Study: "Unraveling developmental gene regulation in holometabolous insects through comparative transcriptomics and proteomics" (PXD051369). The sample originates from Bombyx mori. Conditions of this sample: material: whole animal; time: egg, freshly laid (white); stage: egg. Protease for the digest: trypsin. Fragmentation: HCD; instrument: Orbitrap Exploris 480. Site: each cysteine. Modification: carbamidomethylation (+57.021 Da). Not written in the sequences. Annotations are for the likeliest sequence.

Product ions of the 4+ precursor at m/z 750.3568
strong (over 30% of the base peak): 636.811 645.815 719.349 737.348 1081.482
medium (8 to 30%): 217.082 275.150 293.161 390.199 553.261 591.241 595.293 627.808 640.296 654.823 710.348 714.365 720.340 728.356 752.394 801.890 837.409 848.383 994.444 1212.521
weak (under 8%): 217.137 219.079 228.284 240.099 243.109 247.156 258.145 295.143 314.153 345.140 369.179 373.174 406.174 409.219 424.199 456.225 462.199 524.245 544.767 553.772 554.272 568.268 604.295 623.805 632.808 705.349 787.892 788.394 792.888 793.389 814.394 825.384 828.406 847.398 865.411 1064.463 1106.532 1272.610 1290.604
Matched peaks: 390.20 y3; 553.26 y4; 640.30 y5; 737.35 y6; 369.18 y6++; 865.41 y7; 994.44 y8; 1081.48 y9; 1212.52 y10; 293.16 b2; 456.23 b3; 1106.53 b10; 553.77 b10++; 604.30 b11++; 654.82 b12++; 728.36 b13++; 801.89 b14++; 837.41 b15++; 258.15 y2-H2O; 373.17 y3-NH3; 847.40 y7-H2O; 848.38 y7-NH3; 424.20 y7-H2O++; 1064.46 y9-NH3; 275.15 b2-H2O; 544.77 b10-H2O++; 595.29 b11-H2O++; 645.82 b12-H2O++; 792.89 b14-H2O++; 828.41 b15-H2O++; 217.08 int(SE); 219.08 int(MS); 295.14 int(FF); 345.14 int(SEQ); 462.20 int(PSYN); 591.24 int(PSYNE); 554.27 b10++ iso1; 793.39 b14-H2O++ iso1
Best hit: [+42.0106]-LHYIGHSQGATTFFALMSEQPSYNEK, moderate
Neutral mass: 2997.398 Da